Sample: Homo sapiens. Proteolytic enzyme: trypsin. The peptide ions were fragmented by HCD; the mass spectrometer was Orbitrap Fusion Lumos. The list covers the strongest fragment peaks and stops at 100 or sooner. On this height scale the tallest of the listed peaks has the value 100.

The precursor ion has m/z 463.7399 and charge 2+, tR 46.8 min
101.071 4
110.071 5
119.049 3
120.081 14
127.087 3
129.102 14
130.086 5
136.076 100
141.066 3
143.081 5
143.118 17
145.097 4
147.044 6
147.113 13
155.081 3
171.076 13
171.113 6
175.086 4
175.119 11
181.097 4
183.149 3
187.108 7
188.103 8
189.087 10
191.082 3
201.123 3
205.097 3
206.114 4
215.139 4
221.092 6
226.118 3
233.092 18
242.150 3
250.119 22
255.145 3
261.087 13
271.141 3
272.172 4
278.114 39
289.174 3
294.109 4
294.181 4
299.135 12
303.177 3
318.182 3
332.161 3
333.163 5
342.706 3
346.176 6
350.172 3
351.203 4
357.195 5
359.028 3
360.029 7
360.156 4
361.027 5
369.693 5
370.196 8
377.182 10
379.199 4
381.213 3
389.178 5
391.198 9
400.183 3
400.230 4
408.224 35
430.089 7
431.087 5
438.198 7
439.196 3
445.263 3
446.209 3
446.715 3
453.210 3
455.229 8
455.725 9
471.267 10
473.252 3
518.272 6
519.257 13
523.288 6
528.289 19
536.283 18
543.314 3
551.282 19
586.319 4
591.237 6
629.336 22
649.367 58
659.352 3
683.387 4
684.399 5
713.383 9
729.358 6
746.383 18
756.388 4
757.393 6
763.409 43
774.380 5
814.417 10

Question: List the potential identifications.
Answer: YNLQGGFK
Probability: 99%

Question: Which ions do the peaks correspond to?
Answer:
- 136.076: Imm-Y
- 649.367: y6
- 763.409: y7
- 278.114: b2
- 408.224: y4
- 250.119: a2
- 746.383: y7-NH3
- 536.283: y5
- 129.102: y1-H2O
- 120.081: Imm-F
- 519.257: b4
- 147.113: y1
- 261.087: b2-NH3
- 391.198: b3
- 455.229: p-NH3²⁺
- 130.086: y1-NH3
- 101.071: Imm-Q
- 351.203: y3
- 294.181: y2
- 205.097: int GF
- 242.150: int LQ

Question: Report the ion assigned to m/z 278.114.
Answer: At m/z 278.114: b2, corresponding to the first 2 residues (YN), charge 1+.

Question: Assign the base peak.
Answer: m/z 136.076 is labelled Imm-Y, which refers to the immonium ion of tyrosine.